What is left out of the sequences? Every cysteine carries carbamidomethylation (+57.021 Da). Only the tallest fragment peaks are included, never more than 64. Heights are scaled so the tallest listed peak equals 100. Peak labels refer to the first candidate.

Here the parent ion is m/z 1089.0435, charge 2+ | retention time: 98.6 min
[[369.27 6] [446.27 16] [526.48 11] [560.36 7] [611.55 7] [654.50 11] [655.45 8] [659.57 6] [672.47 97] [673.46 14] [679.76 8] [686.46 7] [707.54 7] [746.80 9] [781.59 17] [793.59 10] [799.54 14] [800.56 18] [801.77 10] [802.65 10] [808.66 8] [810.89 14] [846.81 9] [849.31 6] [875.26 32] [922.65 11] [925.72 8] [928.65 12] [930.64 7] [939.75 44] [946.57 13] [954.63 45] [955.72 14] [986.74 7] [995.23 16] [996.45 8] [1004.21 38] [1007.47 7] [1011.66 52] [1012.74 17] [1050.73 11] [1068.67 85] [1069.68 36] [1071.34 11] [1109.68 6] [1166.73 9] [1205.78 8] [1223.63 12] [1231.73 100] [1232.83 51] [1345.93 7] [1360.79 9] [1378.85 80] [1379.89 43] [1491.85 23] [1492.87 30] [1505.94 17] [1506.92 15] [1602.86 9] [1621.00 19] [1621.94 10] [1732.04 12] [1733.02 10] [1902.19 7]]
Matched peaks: y4 446.27, y6 672.47, y7 800.56, y9 954.63, y10 1011.66, y11 1068.67, y12 1231.73, y13 1378.85, y14 1491.85, y14++ 746.80, y15 1621.00, y15++ 810.89, y16++ 846.81, y17++ 875.26, y18++ 939.75, y19++ 1004.21, b7 686.46, b8 799.54, b9 946.57, b10 1109.68, b11 1166.73, b12 1223.63, b15 1505.94, b16 1602.86, b19 1902.19, y6-H2O 654.50, y11-H2O 1050.73, y13-H2O 1360.79, y18-H2O++ 930.64, y19-H2O++ 995.23, b8-H2O 781.59, b9-H2O 928.65, b17 or y17-NH3 1732.04, y6 M+1 673.46, y9 M+1 955.72, y10 M+1 1012.74, y11 M+1 1069.68, y12 M+1 1232.83, y13 M+1 1379.89, b15 M+1 1506.92, y15 M+1 1621.94
Assignment: GIEEGAELFYGGPGKPEGLEK, 99%
PTMs: none | Molecular formula: C98H149N23O33 | Monoisotopic mass: 2176.0688 Da | Cleavages seen: 16 of 20 | Measured neutral mass: 2176.072 Da | Residues whose order the peaks leave open: G1-I2, P13-G14, G18-L19, E20-K21

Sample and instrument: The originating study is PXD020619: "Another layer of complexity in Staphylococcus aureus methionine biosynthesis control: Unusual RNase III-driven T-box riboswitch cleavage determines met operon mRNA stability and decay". Taxonomy: Staphylococcus aureus subsp. aureus str. Newman. Proteins were cut into peptides with trypsin. Fragmentation mode: CID. MS2 resolution: low (0.5 m/z tolerance).